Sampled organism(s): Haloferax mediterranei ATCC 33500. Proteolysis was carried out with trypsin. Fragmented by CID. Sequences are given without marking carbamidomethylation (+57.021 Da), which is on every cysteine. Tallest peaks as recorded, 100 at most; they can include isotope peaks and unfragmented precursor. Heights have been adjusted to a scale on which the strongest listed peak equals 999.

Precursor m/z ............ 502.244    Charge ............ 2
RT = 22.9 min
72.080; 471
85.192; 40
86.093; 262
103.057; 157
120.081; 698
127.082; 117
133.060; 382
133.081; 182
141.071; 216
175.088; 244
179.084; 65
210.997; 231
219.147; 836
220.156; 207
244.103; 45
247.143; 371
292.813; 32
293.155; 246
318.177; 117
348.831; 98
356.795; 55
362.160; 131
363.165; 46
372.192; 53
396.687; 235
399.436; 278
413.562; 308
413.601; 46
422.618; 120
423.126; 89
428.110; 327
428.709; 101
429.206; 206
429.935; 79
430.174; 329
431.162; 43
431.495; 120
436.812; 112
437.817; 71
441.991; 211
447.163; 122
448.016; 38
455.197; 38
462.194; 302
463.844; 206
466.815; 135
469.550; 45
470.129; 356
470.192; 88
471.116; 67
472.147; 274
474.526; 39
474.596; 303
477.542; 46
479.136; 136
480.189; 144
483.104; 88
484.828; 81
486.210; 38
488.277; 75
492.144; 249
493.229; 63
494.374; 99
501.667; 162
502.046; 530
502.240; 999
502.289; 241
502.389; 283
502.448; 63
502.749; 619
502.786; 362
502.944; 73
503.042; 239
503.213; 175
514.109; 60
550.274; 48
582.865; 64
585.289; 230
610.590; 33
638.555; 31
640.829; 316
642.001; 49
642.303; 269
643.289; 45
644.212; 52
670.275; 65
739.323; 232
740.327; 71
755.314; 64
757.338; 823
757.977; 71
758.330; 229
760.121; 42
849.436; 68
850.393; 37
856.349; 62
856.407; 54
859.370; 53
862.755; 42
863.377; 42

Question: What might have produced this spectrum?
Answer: FVDGAAMHR 0.90

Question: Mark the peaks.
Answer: 502.240 is p++ | 219.147 is a2 | 757.338 is y7 | 120.081 is imm. F | 72.080 is imm. V | 247.143 is b2 | 642.303 is y6 | 293.155 is y5++ | 739.323 is y7-H2O | 585.289 is y5 | 428.709 is y8++ | 740.327 is y7-H2O isotope | 493.229 is p-H2O++ | 856.407 is y8

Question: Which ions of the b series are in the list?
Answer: b2.

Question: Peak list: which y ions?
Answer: y5, y6, y7 and y8.

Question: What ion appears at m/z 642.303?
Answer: What appears at m/z 642.303 is y6, namely the last 6 residues (GAAMHR), charge 1+.